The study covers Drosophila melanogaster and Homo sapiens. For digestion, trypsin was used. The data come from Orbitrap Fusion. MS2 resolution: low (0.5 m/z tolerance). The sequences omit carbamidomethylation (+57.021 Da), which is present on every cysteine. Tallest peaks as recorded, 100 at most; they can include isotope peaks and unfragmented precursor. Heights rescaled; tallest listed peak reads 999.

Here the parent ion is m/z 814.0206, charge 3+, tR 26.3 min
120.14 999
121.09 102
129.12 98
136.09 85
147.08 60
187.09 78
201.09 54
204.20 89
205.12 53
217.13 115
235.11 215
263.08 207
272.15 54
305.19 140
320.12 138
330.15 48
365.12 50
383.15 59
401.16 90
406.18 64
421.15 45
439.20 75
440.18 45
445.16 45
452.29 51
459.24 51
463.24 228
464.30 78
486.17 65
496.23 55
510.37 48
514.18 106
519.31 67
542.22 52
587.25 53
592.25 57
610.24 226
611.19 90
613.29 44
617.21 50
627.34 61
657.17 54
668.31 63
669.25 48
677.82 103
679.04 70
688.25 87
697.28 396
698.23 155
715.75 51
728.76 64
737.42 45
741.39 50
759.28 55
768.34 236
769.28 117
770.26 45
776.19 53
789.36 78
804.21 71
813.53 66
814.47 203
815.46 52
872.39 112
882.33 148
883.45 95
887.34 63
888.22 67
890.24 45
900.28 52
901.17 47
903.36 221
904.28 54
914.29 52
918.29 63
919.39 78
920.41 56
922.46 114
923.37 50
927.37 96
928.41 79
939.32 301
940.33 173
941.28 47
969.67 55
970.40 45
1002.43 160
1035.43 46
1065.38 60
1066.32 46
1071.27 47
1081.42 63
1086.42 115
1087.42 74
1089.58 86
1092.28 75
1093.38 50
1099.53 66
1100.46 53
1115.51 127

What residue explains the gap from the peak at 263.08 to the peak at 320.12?
Taking the difference yields 57.04, in agreement with glycine (G), residue mass 57.02.

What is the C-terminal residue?
It is lysine (K).

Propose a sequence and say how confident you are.
- FDGFEAHNFSSDFGNASFGTTGK - 99%

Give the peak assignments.
120.14 imm F, 129.12 y1-H2O, 147.08 y1, 187.09 y2-NH3, 204.20 y2, 235.11 a2, 263.08 b2, 305.19 y3, 320.12 b3, 406.18 y4, 445.16 y5-H2O, 463.24 y5, 464.30 y5 13C, 610.24 y6, 611.19 y6 13C, 677.82 b12 2+, 688.25 y14 2+, 697.28 y7, 698.23 y7 13C, 768.34 y8, 769.28 y8 13C, 804.21 b7, 872.39 b16 2+, 882.33 y9, 883.45 y9 13C, 887.34 y17 2+, 900.28 b8-H2O, 918.29 b8, 939.32 y10, 940.33 y10 13C, 1065.38 b9, 1066.32 b9 13C, 1086.42 y11, 1087.42 y11 13C, 1089.58 y21 2+

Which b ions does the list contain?
b2, b3, b7, b8, b9, b12 and b16.

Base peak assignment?
The identity of the m/z 120.14 peak is imm F: the immonium ion of phenylalanine.